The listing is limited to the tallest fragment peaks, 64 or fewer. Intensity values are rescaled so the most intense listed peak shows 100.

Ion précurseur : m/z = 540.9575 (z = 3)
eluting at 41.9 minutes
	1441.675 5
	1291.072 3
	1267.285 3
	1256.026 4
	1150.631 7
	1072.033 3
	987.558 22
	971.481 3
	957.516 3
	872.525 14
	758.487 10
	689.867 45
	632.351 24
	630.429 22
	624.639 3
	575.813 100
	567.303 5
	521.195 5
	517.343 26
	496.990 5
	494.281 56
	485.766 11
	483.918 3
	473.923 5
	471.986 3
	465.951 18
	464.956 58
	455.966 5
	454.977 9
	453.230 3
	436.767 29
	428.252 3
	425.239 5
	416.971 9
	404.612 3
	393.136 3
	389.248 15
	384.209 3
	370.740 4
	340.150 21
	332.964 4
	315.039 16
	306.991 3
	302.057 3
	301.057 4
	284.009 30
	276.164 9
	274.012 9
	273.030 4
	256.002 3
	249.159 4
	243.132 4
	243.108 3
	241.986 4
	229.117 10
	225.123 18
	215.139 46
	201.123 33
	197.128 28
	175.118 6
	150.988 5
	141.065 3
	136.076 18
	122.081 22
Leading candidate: ELDLYDNQIKKIE (prob. 90%)
PTMs: none | Error: +6.2 ppm | Explained intensity: 58% | From protein: Protein phosphatase 1 regulatory subunit 7 (PPP1R7, Q15435) | Residues: 124-136 | Taxon: Homo sapiens
Assigned peaks: 575.813 (y9++); 494.281 (y8++); 215.139 (a2); 689.867 (y11++); 436.767 (y7++); 517.343 (y4); 632.351 (y10++); 630.429 (y5); 987.558 (y8); 340.150 (b3-H2O); 225.123 (b2-H2O); 136.076 (Imm-Y); 389.248 (y3); 872.525 (y7); 485.766 (y8-NH3++); 758.487 (y6); 1150.631 (y9); 567.303 (y9-NH3++); 243.132 (b2); 370.740 (y6-H2O++); 453.230 (b4-H2O); 428.252 (y7-NH3++)

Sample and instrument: The biological source of the sample is Homo sapiens. Fragmentation by HCD.